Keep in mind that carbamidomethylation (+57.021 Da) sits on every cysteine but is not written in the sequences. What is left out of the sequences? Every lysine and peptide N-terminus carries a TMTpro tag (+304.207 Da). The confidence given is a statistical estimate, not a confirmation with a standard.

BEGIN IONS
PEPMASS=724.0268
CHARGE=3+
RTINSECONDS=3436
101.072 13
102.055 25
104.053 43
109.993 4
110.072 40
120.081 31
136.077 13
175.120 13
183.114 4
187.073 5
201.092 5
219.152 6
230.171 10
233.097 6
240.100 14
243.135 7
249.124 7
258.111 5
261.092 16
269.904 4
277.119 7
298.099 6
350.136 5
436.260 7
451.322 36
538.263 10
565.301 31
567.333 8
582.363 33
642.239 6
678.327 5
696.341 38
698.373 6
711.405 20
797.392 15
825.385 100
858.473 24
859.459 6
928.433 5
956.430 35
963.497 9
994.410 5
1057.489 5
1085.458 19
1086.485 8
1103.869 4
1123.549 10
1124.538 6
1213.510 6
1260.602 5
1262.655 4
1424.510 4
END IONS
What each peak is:
* 451.32 = y_1
* 582.36 = y_2
* 711.41 = y_3
* 858.47 = y_4
* 436.26 = b_1
* 565.30 = b_2
* 696.34 = b_3
* 825.39 = b_4
* 956.43 = b_5
* 1085.46 = b_6
* 678.33 = b_3-H2O
* 797.39 = a_4
* 928.43 = a_5
* 233.10 = int. EM-CO
* 240.10 = int. EQ-H2O
* 249.12 = int. FE-CO
* 258.11 = int. EQ
* 261.09 = int. EM
* 277.12 = int. FE
* 101.07 = imm(Q)
* 102.06 = imm(E)
* 104.05 = imm(M)
* 120.08 = imm(F)
Top hit: MEMEMEQVFEMK
Conf.: very strong
Error: +5.1 ppm
Share of listed intensity explained: 70%
Bonds covered: 10 of 11
Taxon: Mus musculus
Observed mass: 2169.059 Da
Stretches of unproven order: Q7-V8

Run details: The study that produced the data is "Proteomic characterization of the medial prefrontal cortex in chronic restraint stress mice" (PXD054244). Derived from Mus musculus. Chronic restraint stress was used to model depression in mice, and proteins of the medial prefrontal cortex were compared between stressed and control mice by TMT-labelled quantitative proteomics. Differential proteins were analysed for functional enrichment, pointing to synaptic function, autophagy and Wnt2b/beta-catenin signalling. Recorded for this sample: material: medial prefrontal cortex. Proteolysis was carried out with trypsin. Analysis was carried out on Orbitrap Fusion Lumos.